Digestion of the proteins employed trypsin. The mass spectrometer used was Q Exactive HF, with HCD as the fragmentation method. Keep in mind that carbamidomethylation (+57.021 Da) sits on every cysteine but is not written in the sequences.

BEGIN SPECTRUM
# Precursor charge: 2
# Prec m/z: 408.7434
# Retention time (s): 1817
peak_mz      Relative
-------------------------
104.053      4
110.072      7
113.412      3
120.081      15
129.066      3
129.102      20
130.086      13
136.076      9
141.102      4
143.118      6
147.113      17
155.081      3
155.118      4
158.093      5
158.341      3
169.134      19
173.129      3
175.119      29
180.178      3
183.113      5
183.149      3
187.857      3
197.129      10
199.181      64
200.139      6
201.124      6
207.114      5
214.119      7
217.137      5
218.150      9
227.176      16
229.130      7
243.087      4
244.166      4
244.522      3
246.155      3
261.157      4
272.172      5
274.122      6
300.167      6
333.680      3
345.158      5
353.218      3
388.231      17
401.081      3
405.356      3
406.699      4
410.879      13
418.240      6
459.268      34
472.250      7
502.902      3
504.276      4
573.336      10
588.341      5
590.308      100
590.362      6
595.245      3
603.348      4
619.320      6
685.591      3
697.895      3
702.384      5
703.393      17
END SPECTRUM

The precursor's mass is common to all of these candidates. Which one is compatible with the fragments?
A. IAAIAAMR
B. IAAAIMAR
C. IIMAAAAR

Best fit: C
Matches (b and y ions) = 2 for A, 3 for B and 7 for C.

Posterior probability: 99%
Marked peaks: 175.119 y1, 246.155 y2, 388.231 y4, 459.268 y5, 590.308 y6, 703.393 y7, 227.176 b2, 158.093 y1-NH3, 229.130 y2-NH3, 300.167 y3-NH3, 199.181 a2, 214.119 int. AAA, 274.122 int. MAA, 345.158 int. MAAA, 104.053 imm(M)